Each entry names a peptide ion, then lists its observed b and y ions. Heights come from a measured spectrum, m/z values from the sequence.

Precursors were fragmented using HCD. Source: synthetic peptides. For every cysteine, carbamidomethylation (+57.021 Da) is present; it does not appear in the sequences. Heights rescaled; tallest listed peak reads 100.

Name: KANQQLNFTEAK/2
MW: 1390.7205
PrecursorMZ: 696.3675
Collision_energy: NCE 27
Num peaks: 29
147.113 39 y1
200.139 25 b2
218.150 100 y2
314.182 11 b3
347.193 22 y3
399.217 3 b7++
442.241 6 b4
448.240 27 y4
472.751 7 b8++
523.275 10 b9++
539.780 2 y9++
570.299 13 b5
587.796 5 b10++
595.309 18 y5
596.801 7 y10++
623.315 6 b11++
632.320 5 y11++
683.383 21 b6
709.352 35 y6
797.426 15 b7
822.436 30 y7
944.495 12 b8
950.494 23 y8
1045.542 12 b9
1078.553 11 y9
1174.585 39 b10
1192.596 24 y10
1245.622 20 b11
1263.633 35 y11

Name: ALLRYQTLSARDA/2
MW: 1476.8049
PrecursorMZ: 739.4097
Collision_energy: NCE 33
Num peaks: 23
185.128 11 b2
205.082 4 y2
298.213 2 b3
361.183 2 y3
432.220 3 y4
454.314 9 b4
519.252 6 y5
523.803 1 b9++
590.807 2 y10++
617.377 2 b5
632.336 5 y6
637.372 20 b11++
647.349 2 y11++
694.886 39 b12++
703.891 100 y12++
733.384 11 y7
745.436 6 b6
846.483 6 b7
861.442 10 y8
959.567 9 b8
1024.506 19 y9
1046.599 5 b9
1117.636 5 b10

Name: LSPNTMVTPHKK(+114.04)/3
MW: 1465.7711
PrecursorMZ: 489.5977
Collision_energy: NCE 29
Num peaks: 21
131.081 43 y1++
201.123 42 b2
261.156 19 y1
263.658 3 y3++
312.185 18 y4++
362.709 6 y5++
389.251 25 y2
412.243 3 y6++
477.763 8 y7++
526.310 19 y3
528.287 22 y8++
585.308 36 y9++
623.362 64 y4
633.835 100 y10++
644.307 7 b6
677.351 35 y11++
724.410 33 y5
823.478 25 y6
954.519 13 y7
1055.567 14 y8
1169.609 5 y9

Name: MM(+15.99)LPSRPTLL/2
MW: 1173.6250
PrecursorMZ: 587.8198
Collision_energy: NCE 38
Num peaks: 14
132.102 3 y1
245.186 3 y2
279.083 41 b2
392.167 3 b3
392.240 3 y7++
443.286 5 y4
522.272 1 b9++
599.388 2 y5
686.420 6 y6
732.353 1 b6
783.472 100 y7
896.556 40 y8
930.454 1 b8
1043.592 2 y9

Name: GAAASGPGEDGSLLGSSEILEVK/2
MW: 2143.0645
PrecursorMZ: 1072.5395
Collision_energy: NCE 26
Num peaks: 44
129.066 4 b2
147.113 15 y1
200.103 28 b3
246.181 39 y2
271.140 18 b4
358.172 20 b5
375.224 31 y3
415.194 18 b6
488.308 43 y4
512.246 2 b7
569.268 4 b8
601.392 15 y5
698.310 16 b9
730.435 8 y6
813.337 12 b10
817.467 19 y7
865.446 100 y17++
870.359 3 b11
893.957 76 y18++
904.499 19 y8
937.473 40 y19++
957.391 7 b12
961.520 95 y9
972.992 19 y20++
1008.510 11 y21++
1070.475 8 b13
1074.604 47 y10
1183.559 15 b14
1187.688 23 y11
1240.580 3 b15
1274.720 12 y12
1327.612 3 b16
1331.742 35 y13
1414.645 2 b17
1446.769 36 y14
1543.687 3 b18
1575.811 6 y15
1632.833 6 y16
1656.771 3 b19
1729.885 25 y17
1769.855 4 b20
1786.907 16 y18
1873.939 12 y19
1898.898 1 b21

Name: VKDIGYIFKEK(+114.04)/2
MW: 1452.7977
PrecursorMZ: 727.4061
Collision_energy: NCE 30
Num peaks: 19
228.171 45 b2
261.156 34 y1
343.198 59 b3
390.198 15 y2
456.282 17 b4
513.303 5 b5
518.293 62 y3
665.362 69 y4
676.366 11 b6
677.872 60 y10++
778.446 38 y5
789.451 14 b7
936.519 8 b8
941.509 34 y6
998.531 100 y7
1064.614 5 b9
1111.615 34 y8
1193.656 6 b10
1226.642 69 y9

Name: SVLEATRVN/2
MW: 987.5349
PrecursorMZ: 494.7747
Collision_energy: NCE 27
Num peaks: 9
187.108 53 b2
300.192 16 b3
388.230 10 y3
401.725 20 y7++
451.259 3 y8++
489.278 30 y4
560.315 90 y5
689.358 82 y6
802.442 100 y7

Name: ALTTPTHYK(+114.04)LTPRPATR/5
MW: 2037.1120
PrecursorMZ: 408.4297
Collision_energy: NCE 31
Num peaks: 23
185.128 24 b2
222.632 2 y4++
286.176 3 b3
349.209 64 y6++
399.733 29 y7++
414.228 9 b10+++
439.586 3 y10+++
444.257 23 y4
456.275 26 y8++
484.277 6 b5
485.272 82 y11+++
518.955 35 y12+++
532.295 26 b13+++
551.306 100 y13+++
577.344 33 y9++
584.988 11 y14+++
585.324 16 b6
588.325 4 b15+++
622.007 3 b16+++
658.875 92 y10++
727.405 60 y11++
777.929 32 y12++
826.455 7 y13++

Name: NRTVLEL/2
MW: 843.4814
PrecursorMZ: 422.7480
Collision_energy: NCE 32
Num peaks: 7
132.102 73 y1
261.145 3 y2
271.151 8 b2
372.199 15 b3
471.267 89 b4
584.352 100 b5
713.394 83 b6